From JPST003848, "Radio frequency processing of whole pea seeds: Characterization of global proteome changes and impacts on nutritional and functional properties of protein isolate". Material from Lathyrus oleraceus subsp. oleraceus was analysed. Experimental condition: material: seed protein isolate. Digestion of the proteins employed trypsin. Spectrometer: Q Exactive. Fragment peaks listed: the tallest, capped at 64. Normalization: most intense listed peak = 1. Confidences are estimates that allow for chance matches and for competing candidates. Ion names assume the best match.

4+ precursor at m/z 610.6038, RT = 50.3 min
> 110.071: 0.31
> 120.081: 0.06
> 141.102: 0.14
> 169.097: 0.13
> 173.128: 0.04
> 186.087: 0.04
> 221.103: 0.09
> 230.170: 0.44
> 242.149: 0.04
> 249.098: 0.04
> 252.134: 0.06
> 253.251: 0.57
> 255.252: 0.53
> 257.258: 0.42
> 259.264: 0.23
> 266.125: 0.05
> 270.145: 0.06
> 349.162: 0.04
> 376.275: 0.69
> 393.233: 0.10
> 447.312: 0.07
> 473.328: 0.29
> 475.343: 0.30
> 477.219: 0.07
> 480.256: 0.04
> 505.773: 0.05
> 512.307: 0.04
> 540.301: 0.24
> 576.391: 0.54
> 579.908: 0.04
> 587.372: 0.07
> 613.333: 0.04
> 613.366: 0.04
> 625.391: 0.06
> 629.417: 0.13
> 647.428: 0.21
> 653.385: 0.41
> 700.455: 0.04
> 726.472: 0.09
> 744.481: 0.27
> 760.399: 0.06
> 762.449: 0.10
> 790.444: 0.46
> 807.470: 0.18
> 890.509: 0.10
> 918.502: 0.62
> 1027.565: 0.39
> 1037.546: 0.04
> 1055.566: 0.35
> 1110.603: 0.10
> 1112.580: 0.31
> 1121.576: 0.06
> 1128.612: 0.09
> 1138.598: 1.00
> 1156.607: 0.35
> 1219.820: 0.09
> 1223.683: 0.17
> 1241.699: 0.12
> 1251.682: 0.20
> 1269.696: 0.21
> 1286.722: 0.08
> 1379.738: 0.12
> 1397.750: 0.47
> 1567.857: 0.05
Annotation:
| m/z | ion |
|---|---|
| 376.275 | y1 +K(tmt) |
| 475.343 | y2 +V |
| 576.391 | y3 +T |
| 647.428 | y4 +A |
| 744.481 | y5 +P |
| 393.233 | b1 +(tmt)-Y |
| 540.301 | b2 +F |
| 653.385 | b3 +L |
| 790.444 | b4 +H |
| 918.502 | b5 +Q |
| 1055.566 | b6 +H |
| 1156.607 | b7 +T |
| 1269.696 | b8 +I |
| 1397.750 | b9 +Q |
| 1567.857 | b11 +LG |
| 629.417 | y4-H2O |
| 726.472 | y5-H2O |
| 1037.546 | b6-H2O |
| 1138.598 | b7-H2O |
| 1251.682 | b8-H2O |
| 1379.738 | b9-H2O |
| 512.307 | a2 |
| 625.391 | a3 |
| 762.449 | a4 |
| 890.509 | a5 |
| 1027.565 | a6 |
| 1128.612 | a7 |
| 1241.699 | a8 |
| 141.102 | internal PA-CO |
| 169.097 | internal PA |
| 186.087 | internal GQ |
| 242.149 | internal IQ |
| 252.134 | internal PAT-H2O |
| 266.125 | internal HQ |
| 270.145 | internal PAT |
| 480.256 | internal QHTI |
| 110.071 | Imm-H |
| 120.081 | Imm-F |
| 230.170 | tag ion |
Peptide candidates:
1) (tmt)-YFLHQHTIQLGQPATVK(tmt): 99%
Elemental formula: C108[13C]8H181N27[15N]2O28
Intensity explained: 71%
Cleavages seen: 15 of 16
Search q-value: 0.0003
Protein: Proteasome subunit beta (KIW84_050865, A0A9D4WIJ8)
Species: Pisum sativum
Observed mass: 2438.386 Da
Order not shown by the fragments: L10-G11